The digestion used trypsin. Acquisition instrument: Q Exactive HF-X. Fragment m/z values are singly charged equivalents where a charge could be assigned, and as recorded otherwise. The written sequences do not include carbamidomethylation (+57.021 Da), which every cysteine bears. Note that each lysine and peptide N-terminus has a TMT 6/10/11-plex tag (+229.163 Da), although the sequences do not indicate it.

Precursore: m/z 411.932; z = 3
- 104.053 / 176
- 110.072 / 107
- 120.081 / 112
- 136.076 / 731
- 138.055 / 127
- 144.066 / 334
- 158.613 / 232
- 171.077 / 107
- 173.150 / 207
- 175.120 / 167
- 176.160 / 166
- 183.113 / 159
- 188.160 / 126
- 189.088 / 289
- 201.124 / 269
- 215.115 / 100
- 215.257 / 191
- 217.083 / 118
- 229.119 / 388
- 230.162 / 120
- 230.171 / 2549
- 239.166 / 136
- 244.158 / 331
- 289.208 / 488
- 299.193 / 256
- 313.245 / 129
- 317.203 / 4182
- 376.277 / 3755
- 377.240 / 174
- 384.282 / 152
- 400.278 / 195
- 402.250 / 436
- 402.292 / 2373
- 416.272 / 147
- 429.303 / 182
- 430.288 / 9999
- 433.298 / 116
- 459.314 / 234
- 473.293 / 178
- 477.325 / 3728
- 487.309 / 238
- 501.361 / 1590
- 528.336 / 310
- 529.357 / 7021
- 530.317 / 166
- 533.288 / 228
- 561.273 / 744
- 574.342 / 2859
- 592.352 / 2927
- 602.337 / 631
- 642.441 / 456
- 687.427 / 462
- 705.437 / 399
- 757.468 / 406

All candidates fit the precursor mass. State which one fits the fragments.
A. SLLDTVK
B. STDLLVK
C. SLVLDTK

The answer is C. How many b and y ions does each candidate match? 3 for A, 2 for B and 10 for C.

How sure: confident
Identified fragments: 376.28 = y1; 477.33 = y2; 239.17 = y2^2+; 592.35 = y3; 705.44 = y4; 317.20 = b1; 430.29 = b2; 529.36 = b3; 642.44 = b4; 757.47 = b5; 459.31 = y2-18; 230.16 = y2-18^2+; 574.34 = y3-18; 687.43 = y4-18; 289.21 = a1; 402.29 = a2; 501.36 = a3; 189.09 = internal DT-28; 201.12 = internal LD-28; 217.08 = internal DT; 229.12 = internal LD; 230.17 = whole tag